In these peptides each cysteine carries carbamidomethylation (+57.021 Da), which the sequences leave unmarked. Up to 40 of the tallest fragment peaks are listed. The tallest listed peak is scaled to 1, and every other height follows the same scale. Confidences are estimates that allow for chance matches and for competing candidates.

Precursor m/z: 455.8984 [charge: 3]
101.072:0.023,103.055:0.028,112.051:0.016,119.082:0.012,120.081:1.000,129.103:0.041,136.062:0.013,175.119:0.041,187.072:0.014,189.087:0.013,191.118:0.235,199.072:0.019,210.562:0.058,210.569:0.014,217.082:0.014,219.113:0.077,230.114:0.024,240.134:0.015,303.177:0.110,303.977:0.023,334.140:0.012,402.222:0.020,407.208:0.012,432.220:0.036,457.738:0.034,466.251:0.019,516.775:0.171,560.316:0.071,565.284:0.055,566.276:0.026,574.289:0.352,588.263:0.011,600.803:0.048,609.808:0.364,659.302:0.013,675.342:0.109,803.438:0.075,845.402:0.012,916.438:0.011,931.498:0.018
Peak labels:
| m/z | ion |
|---|---|
| 175.119 | y1 +R |
| 303.177 | y2 +Q |
| 432.220 | y3 +E |
| 560.316 | y4 +K |
| 675.342 | y5 +D |
| 803.438 | y6 +K |
| 402.222 | y6 2+ |
| 931.498 | y7 +Q |
| 466.251 | y7 2+ |
| 516.775 | y8 2+ +T |
| 574.289 | y9 2+ +D |
| 609.808 | y10 2+ +A |
| 219.113 | b2 +FA |
| 334.140 | b3 +D |
| 457.738 | y7-NH3 2+ |
| 565.284 | y9-H2O 2+ |
| 600.803 | y10-H2O 2+ |
| 191.118 | a2 |
| 187.072 | internal AD |
| 189.087 | internal DT-CO |
| 199.072 | internal DT-H2O |
| 217.082 | internal DT |
| 230.114 | internal TQ |
| 101.072 | imm(Q) |
| 120.081 | imm(F) |
Putative peptide: FADTQKDKEQR (99%)
Mods: none; Formula: C57H92N18O21; Error: +3.6 ppm; Intensity explained: 91%; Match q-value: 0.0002; Organism: Mus musculus

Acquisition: The sample under study is from Mus musculus. Sample conditions: material: brain hemisphere dissociated cells; genotype: wild type (R6/2 littermate); treatment: UV cross-linked (254 nm); extract: oligo(dT) pull-down of RNA-bound peptides; method: Q Exactive HF, C18 nanoLC, DDA. enzyme=trypsin. MS/MS fragmentation: HCD.